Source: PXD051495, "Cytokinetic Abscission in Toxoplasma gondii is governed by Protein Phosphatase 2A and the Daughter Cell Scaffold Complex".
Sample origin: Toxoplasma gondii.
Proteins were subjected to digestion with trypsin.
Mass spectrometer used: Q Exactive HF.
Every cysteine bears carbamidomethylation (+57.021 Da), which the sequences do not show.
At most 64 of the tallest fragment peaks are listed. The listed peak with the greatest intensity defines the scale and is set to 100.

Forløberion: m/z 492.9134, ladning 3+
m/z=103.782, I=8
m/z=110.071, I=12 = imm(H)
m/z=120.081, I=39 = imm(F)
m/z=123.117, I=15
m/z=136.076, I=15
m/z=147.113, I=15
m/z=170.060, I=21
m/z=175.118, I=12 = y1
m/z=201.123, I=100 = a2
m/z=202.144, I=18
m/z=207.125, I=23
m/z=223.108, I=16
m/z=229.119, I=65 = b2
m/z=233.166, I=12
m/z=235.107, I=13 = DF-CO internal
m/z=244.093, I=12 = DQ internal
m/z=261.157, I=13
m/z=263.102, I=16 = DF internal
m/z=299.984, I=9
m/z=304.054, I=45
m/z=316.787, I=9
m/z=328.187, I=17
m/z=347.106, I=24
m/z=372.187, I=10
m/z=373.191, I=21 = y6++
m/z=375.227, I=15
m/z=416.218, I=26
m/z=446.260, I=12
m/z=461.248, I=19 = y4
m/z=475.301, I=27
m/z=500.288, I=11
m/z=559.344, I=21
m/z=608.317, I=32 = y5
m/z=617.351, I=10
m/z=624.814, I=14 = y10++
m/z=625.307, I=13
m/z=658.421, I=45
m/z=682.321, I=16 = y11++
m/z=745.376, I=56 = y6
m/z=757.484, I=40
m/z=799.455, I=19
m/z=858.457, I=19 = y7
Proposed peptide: IDFDQIHFGQTR
Estimated confidence: confident
Modified residues: none; Explained intensity: 47%
Probably mixed in: DLVVLAVEK/2 at m/z 493.30, with 147.113 y1, 328.187 b3, 375.227 y3, 446.260 y4, 559.344 y5, 757.484 y7